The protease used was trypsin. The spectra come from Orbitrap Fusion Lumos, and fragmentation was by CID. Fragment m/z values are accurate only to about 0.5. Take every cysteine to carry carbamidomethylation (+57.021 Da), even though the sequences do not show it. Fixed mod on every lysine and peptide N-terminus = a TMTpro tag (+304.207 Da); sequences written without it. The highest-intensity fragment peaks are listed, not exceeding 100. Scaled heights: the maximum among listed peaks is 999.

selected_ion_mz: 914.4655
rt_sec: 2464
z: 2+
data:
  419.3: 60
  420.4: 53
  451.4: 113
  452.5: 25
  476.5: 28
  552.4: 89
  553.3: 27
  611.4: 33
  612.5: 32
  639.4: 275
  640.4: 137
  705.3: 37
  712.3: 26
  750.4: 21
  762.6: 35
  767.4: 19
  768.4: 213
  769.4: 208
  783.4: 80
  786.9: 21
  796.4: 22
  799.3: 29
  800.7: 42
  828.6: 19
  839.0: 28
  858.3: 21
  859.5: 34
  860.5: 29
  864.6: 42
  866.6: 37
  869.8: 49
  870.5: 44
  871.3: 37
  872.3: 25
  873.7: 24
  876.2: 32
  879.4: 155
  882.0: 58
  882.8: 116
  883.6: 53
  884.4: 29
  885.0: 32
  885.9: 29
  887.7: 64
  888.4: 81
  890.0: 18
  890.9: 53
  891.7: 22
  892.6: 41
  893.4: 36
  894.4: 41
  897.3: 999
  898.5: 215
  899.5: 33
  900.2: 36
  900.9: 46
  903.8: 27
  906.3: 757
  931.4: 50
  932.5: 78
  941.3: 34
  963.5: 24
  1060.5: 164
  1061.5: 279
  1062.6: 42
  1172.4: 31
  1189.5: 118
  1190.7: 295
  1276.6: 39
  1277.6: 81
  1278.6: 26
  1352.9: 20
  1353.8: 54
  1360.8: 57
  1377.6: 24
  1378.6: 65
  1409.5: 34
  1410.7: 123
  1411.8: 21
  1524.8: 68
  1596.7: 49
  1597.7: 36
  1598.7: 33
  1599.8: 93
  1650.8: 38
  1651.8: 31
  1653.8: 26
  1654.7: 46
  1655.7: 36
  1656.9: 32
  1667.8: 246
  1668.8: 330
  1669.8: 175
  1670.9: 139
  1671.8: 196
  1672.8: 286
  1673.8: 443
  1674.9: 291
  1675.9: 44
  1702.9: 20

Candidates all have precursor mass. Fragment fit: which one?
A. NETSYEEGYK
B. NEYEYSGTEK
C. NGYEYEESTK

C, i.e. NGYEYEESTK. Match counts for b and y ions: 8 for A, 6 for B and 15 for C.

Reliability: 0.99
Matched peaks: b1 at 419.3, y1 at 451.4, y1 M+1 at 452.5, y2 at 552.4, y2 M+1 at 553.3, a3 at 611.4, y3 or b3 at 639.4, b4 or y4 at 768.4, y5-H2O at 879.4, y5 at 897.3, precursor-NH3²⁺ at 906.3, b5 at 931.4, y6 or b6 at 1060.5, b7 or y7 at 1189.5, b8 at 1276.6, b9 at 1377.6, y9 at 1409.5